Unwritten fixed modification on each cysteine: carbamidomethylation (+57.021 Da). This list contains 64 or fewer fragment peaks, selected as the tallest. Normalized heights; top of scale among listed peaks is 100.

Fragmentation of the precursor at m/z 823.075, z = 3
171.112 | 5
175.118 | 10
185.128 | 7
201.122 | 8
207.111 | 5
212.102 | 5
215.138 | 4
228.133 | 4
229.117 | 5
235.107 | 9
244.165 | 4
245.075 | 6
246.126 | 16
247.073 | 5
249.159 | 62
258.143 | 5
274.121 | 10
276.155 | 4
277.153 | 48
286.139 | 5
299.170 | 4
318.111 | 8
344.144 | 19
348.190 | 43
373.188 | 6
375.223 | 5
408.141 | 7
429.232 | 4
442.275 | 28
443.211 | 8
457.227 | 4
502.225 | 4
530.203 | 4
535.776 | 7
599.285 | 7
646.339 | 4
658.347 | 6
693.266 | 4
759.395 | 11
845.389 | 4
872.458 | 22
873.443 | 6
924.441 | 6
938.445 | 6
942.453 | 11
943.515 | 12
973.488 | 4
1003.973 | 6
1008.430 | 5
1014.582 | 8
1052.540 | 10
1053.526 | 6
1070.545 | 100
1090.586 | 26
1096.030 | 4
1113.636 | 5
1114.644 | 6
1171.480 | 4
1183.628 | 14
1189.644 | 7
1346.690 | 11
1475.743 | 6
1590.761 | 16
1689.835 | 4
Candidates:
  IYALMDAVDEYIPTPERDVEK: 0.99
Modifications: none
Formula: C110H171N25O37S
Monoisotopic mass: 2466.1988 Da
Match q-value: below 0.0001
From protein: Elongation factor Tu, chloroplastic (tufA, A0T0K6)
Residues: 199-219
Fragment ions:
y2	276.155
y3	375.223
y8	973.488
y9	1070.545
y9^2	535.776
y10	1183.628
y11	1346.690
y12	1475.743
y13	1590.761
y14	1689.835
y16^2	938.445
y17^2	1003.973
y19^2	1096.030
b2	277.153
b3	348.190
y2-18	258.143
y9-18	1052.540
y9-17	1053.526
a2	249.159
internal-AV	171.112
internal-AL	185.128
internal-VE-28	201.122
internal-YA-28	207.111
internal-VE	229.117
internal-YA	235.107
internal-DE	245.075
internal-MD	247.073
internal-DAV	286.139
internal-MDA	318.111
internal-VDE	344.144
internal-DEY	408.141

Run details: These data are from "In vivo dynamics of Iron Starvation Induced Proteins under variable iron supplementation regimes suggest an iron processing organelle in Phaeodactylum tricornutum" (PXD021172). Organism: Phaeodactylum tricornutum. Recorded for this sample: material: cells. The peptides result from digestion with trypsin. For these measurements the instrument was Q Exactive Plus.